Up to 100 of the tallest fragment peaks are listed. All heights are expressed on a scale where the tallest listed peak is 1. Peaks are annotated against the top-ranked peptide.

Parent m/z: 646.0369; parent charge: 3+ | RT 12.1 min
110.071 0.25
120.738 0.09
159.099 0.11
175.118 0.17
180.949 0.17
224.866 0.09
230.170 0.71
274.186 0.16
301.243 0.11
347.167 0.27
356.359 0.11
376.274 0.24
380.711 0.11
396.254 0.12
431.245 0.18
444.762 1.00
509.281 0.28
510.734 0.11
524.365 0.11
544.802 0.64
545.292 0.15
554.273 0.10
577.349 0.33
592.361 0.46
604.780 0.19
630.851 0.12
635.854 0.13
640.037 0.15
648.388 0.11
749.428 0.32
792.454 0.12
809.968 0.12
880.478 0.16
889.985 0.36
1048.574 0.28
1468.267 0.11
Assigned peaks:
y1 376.274
y3 577.349
y4 648.388
y5 749.428
y8 1048.574
b4 2+ 444.762
b5 2+ 509.281
b6 2+ 544.802
b8-H2O 2+ 635.854
parent-H2O 3+ 640.037
whole tag 230.170
Call: (tmt)-K(tmt)EGN(deam)EAVTASNK(tmt) (0.98)
Modified residues: a TMT 6/10/11-plex tag on the N-terminus, a TMT 6/10/11-plex tag on K1, deamidation on N4 and a TMT 6/10/11-plex tag on K12
Elemental formula: C74[13C]12H145N18[15N]3O28
Precursor mass error: +0.4 ppm
Intensity explained: 51%
Bond coverage: 7 of 11

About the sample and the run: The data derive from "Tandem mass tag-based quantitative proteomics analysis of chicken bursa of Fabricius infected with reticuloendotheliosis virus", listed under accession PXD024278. Sample organism: Gallus gallus. Sample conditions: strain: specific-pathogen-free chicken; material: bursa of Fabricius; fraction: 5. The digesting enzyme was trypsin. Note that the data were acquired on Q Exactive Plus with HCD fragmentation.